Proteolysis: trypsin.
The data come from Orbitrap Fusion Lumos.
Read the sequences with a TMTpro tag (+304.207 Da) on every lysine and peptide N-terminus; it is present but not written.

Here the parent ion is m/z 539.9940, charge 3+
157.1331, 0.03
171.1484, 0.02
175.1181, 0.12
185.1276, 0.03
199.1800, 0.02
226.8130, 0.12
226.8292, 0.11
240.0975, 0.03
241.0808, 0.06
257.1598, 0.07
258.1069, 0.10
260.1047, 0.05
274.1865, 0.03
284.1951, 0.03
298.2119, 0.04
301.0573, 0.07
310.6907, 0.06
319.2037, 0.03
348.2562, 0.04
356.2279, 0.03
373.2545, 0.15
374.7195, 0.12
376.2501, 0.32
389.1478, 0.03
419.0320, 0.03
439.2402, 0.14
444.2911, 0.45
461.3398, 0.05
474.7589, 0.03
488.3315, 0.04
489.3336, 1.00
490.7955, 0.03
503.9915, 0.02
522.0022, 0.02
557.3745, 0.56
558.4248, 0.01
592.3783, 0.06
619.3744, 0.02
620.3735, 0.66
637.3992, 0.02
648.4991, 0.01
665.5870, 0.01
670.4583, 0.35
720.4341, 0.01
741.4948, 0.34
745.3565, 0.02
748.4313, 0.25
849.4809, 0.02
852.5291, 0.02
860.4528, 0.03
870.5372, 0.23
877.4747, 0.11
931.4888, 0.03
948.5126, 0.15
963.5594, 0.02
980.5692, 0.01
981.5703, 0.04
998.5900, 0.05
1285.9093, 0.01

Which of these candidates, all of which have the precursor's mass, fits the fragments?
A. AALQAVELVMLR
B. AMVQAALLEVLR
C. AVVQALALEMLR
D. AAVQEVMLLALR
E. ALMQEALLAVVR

Which one? E, ALMQEALLAVVR. The b and y ions that match come to 2 for A, 2 for B, 2 for C, 2 for D and 15 for E.

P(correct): 0.99
Peak annotations:
157.1331: int(AL-CO)
175.1181: y1
185.1276: int(AL)
240.0975: int(QE-H2O)
257.1598: y2-NH3
258.1069: int(QE)
260.1047: int(MQ)
274.1865: y2
284.1951: int(LAV)
298.2119: int(ALL)
348.2562: a1
356.2279: y3-NH3
373.2545: y3
376.2501: b1
389.1478: int(MQE)
444.2911: y4
461.3398: a2
489.3336: b2
490.7955: y9-H2O++
557.3745: y5
592.3783: a3
620.3735: b3
670.4583: y6
720.4341: a4
741.4948: y7
748.4313: b4
849.4809: a5
852.5291: y8-H2O
860.4528: b5-NH3
870.5372: y8
877.4747: b5
931.4888: b6-NH3
948.5126: b6
981.5703: y9-NH3
998.5900: y9